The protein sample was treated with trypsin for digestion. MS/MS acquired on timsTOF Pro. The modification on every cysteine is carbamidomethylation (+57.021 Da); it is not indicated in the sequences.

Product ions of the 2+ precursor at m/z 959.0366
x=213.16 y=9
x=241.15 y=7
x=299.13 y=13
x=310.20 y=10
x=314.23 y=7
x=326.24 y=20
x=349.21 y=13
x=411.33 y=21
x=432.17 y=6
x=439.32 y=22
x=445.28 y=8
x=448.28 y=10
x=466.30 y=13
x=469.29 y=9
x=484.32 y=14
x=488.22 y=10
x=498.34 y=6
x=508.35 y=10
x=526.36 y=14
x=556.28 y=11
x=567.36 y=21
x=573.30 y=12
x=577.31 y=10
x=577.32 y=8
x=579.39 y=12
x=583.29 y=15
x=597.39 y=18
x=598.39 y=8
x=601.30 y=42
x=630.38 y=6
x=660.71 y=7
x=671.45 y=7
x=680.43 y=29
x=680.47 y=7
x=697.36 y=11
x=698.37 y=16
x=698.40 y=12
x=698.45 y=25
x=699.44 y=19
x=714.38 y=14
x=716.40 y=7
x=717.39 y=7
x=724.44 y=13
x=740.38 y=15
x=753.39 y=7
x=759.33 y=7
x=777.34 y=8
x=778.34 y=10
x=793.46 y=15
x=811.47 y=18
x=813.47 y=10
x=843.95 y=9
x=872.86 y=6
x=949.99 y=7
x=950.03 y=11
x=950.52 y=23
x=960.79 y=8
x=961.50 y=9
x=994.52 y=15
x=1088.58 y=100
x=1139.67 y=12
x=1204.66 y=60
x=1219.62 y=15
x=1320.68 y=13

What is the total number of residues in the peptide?
Length: 18 residues.

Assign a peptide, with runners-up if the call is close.
1. VILLSATMPSDVLEVTTK - 0.99

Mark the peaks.
| m/z | ion |
|---|---|
| 349.21 | y3 |
| 448.28 | y4 |
| 577.32 | y5 |
| 1088.58 | y10 |
| 1219.62 | y11 |
| 1320.68 | y12 |
| 213.16 | b2 |
| 326.24 | b3 |
| 439.32 | b4 |
| 526.36 | b5 |
| 597.39 | b6 |
| 698.45 | b7 |
| 601.30 | y11-H2O^2+ |
| 843.95 | y16-H2O^2+ |
| 508.35 | b5-H2O |
| 579.39 | b6-H2O |
| 680.43 | b7-H2O |
| 811.47 | b8-H2O |
| 411.33 | a4 |
| 950.03 | p-H2O^2+ |
| 950.52 | p-NH3^2+ |

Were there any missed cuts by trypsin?
None were missed.

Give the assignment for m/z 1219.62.
At m/z 1219.62 the ion is y11, which denotes the last 11 residues (MPSDVLEVTTK), charge 1+.